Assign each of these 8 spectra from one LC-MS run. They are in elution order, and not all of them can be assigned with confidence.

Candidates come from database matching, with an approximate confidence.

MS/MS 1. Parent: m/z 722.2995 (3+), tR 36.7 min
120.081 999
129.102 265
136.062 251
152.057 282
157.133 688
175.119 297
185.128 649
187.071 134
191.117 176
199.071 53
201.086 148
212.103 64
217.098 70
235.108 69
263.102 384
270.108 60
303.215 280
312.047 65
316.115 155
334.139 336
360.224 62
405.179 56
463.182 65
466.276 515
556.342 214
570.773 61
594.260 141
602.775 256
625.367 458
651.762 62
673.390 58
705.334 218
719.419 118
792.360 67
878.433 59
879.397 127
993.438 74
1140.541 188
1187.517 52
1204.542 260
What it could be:
* IAFDAESEPNNSSGS[Phospho]M[Oxidation]EKR (more likely than not, 80%)
* IAFDAESEPNNSS[Phospho]GSM[Oxidation]EKR (less likely, 5%)
Peak identities, assuming the first:
175.119	y1 +R
303.215	y2 +K
651.762	y11^2
185.128	b2 +IA
705.334	y6-H3PO4
792.360	y7-H3PO4
879.397	y8-H3PO4
993.438	y9-H3PO4
1204.542	y11-H3PO4
602.775	y11-H3PO4^2
157.133	a2
187.071	internal DA
201.086	internal AE
212.103	internal PN
235.108	internal FD-CO
263.102	internal FD
316.115	internal DAE
334.139	internal AFD
405.179	internal M[Oxidation]EK
463.182	internal FDAE
120.081	imm F

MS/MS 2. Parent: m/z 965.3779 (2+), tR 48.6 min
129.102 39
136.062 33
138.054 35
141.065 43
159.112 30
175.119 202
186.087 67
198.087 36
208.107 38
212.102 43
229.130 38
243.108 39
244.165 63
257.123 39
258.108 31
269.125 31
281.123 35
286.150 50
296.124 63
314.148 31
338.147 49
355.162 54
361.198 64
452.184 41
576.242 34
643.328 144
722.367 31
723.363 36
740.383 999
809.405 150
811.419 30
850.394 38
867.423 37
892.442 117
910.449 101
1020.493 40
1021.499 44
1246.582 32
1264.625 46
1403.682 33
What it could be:
* GGAAGSS[Phospho]PEQTS[Phospho]PPGGAWR (more likely than not, 65%)
* GGAAGS[Phospho]SPEQTS[Phospho]PPGGAWR (less likely, 30%)
Peak identities, assuming the first:
175.119	y1 +R
361.198	y2 +W
643.328	y6
740.383	y7 +P
186.087	b3 +GGA
257.123	b4 +A
314.148	b5 +G
723.363	y7-NH3
809.405	y8-H3PO4
910.449	y9-H3PO4
1264.625	y12-H3PO4
229.130	a4
286.150	a5
212.102	internal PGG
258.108	internal EQ
355.162	internal PEQ

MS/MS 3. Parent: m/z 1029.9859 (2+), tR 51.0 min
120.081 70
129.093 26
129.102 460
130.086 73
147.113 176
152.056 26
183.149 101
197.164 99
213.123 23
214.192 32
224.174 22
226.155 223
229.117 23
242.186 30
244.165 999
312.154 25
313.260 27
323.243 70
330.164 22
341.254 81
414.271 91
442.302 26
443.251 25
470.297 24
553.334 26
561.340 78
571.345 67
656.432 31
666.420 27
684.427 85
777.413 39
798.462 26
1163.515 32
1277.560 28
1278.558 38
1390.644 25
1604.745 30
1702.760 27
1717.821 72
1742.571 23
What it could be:
* KIVETINSDS[Phospho]DSEFGIPK (about even, 50%)
* KIVETINS[Phospho]DSDSEFGIPK (about even, 50%)
Peak identities, assuming the first:
147.113	y1 +K
244.165	y2 +P
414.271	y4 +GI
561.340	y5 +F
777.413	y7 +SE
242.186	b2 +KI
341.254	b3 +V
470.297	b4 +E
571.345	b5 +T
684.427	b6 +I
129.102	y1-H2O
130.086	y1-NH3
226.155	y2-H2O
1163.515	y11-H3PO4
1277.560	y12-H3PO4
1390.644	y13-H3PO4
224.174	b2-H2O
323.243	b3-H2O
553.334	b5-H2O
666.420	b6-H2O
1604.745	b15-H3PO4
1717.821	b16-H3PO4
214.192	a2
313.260	a3
442.302	a4
656.432	a6
229.117	internal VE
312.154	internal VET-H2O
330.164	internal VET
443.251	internal IVET
120.081	imm F
1278.558	y12-H3PO4 isotope

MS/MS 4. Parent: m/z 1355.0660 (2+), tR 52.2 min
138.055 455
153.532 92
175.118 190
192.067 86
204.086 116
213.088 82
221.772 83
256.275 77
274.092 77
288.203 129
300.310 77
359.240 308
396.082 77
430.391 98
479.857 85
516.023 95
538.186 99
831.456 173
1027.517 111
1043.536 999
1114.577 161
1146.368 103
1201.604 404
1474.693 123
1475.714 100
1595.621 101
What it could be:
* SSSNESFS[Phospho]SNQSADSAPDEETLALR (less likely, 15%)
* SSSNESFSS[Phospho]NQSADSAPDEETLALR (less likely, 15%)
* SSSNES[Phospho]FSSNQSADSAPDEETLALR (less likely, 15%)
* SS[Phospho]SNESFSSNQSADSAPDEETLALR (less likely, 15%)
* anything else (about even, 40%)
Peak identities, assuming the first:
175.118	y1 +R
288.203	y2 +L
359.240	y3 +A
831.456	y7
1043.536	y9 +PD
1114.577	y10 +A
1201.604	y11 +S
1474.693	y14 +SAD
213.088	internal PD

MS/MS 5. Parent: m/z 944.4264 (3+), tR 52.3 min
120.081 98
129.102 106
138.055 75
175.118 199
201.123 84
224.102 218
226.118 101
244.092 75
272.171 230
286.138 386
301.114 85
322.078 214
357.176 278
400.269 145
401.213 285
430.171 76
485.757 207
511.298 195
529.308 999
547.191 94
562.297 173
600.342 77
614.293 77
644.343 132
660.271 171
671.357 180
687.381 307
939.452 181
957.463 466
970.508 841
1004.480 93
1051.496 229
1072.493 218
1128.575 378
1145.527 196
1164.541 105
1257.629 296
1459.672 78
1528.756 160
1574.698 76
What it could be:
* GDLAFGAPGPRPPS[Phospho]PFDDPTDDPERK (highly likely, 90%)
Peak identities:
529.308	y4
644.343	y5 +D
957.463	y8 +PTD
1072.493	y9 +D
1164.541	y21^2
286.138	b3 +GDL
357.176	b4 +A
129.102	y1-H2O
511.298	y4-H2O
939.452	y8-H2O
1051.496	y19-H3PO4^2
614.293	b7-H2O
226.118	internal GAP
120.081	imm F

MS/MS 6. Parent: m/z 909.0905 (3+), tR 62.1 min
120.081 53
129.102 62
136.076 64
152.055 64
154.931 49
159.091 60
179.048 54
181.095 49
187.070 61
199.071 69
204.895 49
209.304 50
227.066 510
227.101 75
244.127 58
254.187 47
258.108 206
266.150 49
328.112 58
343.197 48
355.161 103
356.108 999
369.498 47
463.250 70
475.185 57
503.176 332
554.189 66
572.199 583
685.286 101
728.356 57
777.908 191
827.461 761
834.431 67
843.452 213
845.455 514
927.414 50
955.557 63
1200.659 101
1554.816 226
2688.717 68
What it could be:
* [Acetyl]-S[Phospho]DEFSLADALPEQSSAKPPAVTNTK (highly likely, 90%)
Peak identities:
463.250	y4
827.461	y8
955.557	y9 +K
1200.659	y12 +SSA
1554.816	y15 +PEQ
777.908	y15^2
129.102	y1-H2O
227.066	b2-H3PO4
356.108	b3-H3PO4
503.176	b4-H3PO4
187.070	internal AD
227.101	internal PE
258.108	internal EQ
266.150	internal PPA
355.161	internal PEQ
120.081	imm F

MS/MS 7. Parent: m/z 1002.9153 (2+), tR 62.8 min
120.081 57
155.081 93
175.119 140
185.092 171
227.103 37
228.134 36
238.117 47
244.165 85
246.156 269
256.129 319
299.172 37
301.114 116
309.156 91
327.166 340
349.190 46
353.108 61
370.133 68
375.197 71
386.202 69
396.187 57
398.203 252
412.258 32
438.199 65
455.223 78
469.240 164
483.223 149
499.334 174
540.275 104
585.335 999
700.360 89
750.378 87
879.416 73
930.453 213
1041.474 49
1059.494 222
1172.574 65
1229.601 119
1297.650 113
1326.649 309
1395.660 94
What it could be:
* SSGS[Phospho]LS[Phospho]PGLETEDPLEAR (about even, 45%)
* SS[Phospho]GSLS[Phospho]PGLETEDPLEAR (less likely, 30%)
* S[Phospho]SGSLS[Phospho]PGLETEDPLEAR (less likely, 25%)
Peak identities, assuming the first:
175.119	y1 +R
246.156	y2 +A
375.197	y3 +E
585.335	y5 +PL
700.360	y6 +D
930.453	y8 +TE
1059.494	y9 +E
1172.574	y10 +L
1229.601	y11 +G
1326.649	y12 +P
1041.474	y9-H2O
1395.660	y13-H3PO4
301.114	b4-H3PO4
155.081	internal PG

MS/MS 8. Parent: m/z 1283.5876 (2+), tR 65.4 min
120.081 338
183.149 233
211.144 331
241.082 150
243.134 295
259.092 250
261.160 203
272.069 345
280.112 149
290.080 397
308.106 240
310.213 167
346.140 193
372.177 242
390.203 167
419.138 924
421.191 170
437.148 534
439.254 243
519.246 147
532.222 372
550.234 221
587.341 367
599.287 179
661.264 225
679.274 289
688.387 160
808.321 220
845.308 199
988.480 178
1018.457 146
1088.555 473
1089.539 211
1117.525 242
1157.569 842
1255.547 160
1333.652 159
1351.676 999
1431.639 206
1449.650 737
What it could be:
* EC[Carbamidomethyl]FLEEPLVPPS[Phospho]PSSETPTELK (highly likely, 95%)
Peak identities:
587.341	y5
688.387	y6 +T
1088.555	y10
1255.547	y11 +S[Phospho]
1449.650	y13 +PP
290.080	b2 +EC[Carbamidomethyl]
437.148	b3 +F
550.234	b4 +L
679.274	b5 +E
808.321	b6 +E
1018.457	b8 +PL
1117.525	b9 +V
1157.569	y11-H3PO4
1351.676	y13-H3PO4
1431.639	y13-H2O
272.069	b2-H2O
419.138	b3-H2O
532.222	b4-H2O
661.264	b5-H2O
183.149	internal PL-CO
211.144	internal PL
241.082	internal EE-H2O
243.134	internal LE
259.092	internal EE
261.160	internal FL
280.112	internal C[Carbamidomethyl]F-CO
308.106	internal C[Carbamidomethyl]F
310.213	internal PLV
372.177	internal LEE
390.203	internal FLE
421.191	internal C[Carbamidomethyl]FL
439.254	internal EPLV
519.246	internal FLEE
120.081	imm F

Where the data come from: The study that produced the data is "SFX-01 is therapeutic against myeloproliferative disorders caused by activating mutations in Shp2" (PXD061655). Species sampled: Mus musculus. The study tests whether the sulforaphane complex SFX-01 inhibits hyperactive Shp2 in a Ptpn11 D61G mouse model of Noonan syndrome. For phosphoproteomics, CD11b+ myeloid bone marrow cells from wild-type or Ptpn11 D61G heterozygous mice were treated with PBS or 10 µM SFX-01 for 2 h, and their phosphopeptides were profiled. Experimental condition: material: CD11b+ myeloid bone marrow cells; genotype: Ptpn11 D61G heterozygous; time: 2 h; medium: serum-free medium; extract: TiO2-enriched phosphopeptides. For digestion, trypsin was used. Spectrometer: Q Exactive.